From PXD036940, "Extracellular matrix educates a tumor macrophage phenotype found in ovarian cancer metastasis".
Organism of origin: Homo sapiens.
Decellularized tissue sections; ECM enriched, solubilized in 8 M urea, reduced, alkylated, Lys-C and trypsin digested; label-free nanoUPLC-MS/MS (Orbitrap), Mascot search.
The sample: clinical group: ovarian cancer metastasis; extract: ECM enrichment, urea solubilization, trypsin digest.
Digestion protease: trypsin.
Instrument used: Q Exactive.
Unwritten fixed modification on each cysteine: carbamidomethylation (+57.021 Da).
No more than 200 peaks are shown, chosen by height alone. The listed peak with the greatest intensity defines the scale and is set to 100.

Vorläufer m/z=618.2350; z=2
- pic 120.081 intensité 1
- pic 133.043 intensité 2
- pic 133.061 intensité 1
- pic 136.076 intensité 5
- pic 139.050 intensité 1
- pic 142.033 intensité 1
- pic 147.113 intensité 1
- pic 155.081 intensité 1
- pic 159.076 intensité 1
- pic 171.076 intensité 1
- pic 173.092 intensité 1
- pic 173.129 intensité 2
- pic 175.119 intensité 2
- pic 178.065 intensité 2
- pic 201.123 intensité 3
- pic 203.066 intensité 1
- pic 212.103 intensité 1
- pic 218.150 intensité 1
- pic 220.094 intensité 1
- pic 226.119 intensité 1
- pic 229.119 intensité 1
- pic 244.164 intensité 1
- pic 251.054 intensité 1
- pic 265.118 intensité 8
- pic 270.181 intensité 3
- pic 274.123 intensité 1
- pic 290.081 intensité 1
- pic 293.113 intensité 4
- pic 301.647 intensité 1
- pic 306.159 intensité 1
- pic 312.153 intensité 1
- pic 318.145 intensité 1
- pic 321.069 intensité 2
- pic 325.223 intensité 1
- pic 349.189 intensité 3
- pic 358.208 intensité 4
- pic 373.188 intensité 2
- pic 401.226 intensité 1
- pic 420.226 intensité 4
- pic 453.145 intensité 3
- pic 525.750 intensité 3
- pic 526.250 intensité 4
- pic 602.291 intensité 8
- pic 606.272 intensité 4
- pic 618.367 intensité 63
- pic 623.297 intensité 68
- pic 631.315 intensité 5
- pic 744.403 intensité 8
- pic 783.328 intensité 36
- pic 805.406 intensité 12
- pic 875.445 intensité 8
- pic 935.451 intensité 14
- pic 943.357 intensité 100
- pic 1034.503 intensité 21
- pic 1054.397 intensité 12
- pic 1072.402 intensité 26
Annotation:
imm C(cam) 133.043
imm Y 136.076
internal PG 155.081
y1 175.119
a2 265.118
internal EC 290.081
b2 293.113
y2 306.159
y5²⁺ 312.153
internal PGY 318.145
internal CC 321.069
b3 453.145
y5-NH3 606.272
y5 623.297
y6 783.328
y7 943.357
y8-H2O 1054.397
y8 1072.402
Peptide call: YECCPGYMR, 99%
Modified residues: only the fixed ones; Formula: C51H74N14O16S3; Cleavages seen: 6 of 8; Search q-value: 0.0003; From protein: Periostin (POSTN, Q15063); Measured neutral mass: 1234.455 Da; Peptide ends: one end was not made by the enzyme; Order not shown by the fragments: P5-Y7